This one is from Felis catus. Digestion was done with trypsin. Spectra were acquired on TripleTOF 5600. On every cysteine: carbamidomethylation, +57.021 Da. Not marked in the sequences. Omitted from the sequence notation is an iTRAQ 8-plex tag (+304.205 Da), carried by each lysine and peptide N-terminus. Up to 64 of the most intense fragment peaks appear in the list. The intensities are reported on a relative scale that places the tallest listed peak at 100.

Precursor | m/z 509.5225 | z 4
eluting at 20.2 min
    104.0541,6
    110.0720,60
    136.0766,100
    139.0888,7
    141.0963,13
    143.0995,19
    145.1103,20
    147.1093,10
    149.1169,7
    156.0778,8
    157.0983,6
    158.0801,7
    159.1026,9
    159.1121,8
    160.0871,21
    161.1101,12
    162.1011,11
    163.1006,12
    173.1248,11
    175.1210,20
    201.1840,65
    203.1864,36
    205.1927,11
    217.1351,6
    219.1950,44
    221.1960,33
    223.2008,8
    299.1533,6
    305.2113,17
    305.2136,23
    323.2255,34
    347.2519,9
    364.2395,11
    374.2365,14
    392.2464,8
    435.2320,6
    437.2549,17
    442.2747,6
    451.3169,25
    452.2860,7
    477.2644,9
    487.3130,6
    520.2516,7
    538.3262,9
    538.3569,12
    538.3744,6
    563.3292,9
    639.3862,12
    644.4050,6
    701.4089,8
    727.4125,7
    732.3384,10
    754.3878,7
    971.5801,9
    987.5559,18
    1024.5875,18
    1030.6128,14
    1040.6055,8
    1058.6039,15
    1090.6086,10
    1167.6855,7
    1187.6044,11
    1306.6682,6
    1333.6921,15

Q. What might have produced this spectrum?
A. {"SIRPDNMSEYSK": "confident"}

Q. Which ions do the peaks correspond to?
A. [(104.0541, "immonium M"), (136.0766, "immonium Y"), (305.2136, "whole tag"), (392.2464, "b(1)"), (437.2549, "b(5)²⁺"), (451.3169, "y(1)"), (487.3130, "b(2)-H2O"), (538.3569, "y(2)"), (644.4050, "b(3)-NH3"), (701.4089, "y(3)"), (987.5559, "b(6)"), (1187.6044, "b(8)-H2O")]

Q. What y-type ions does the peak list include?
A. y1, y2 and y3.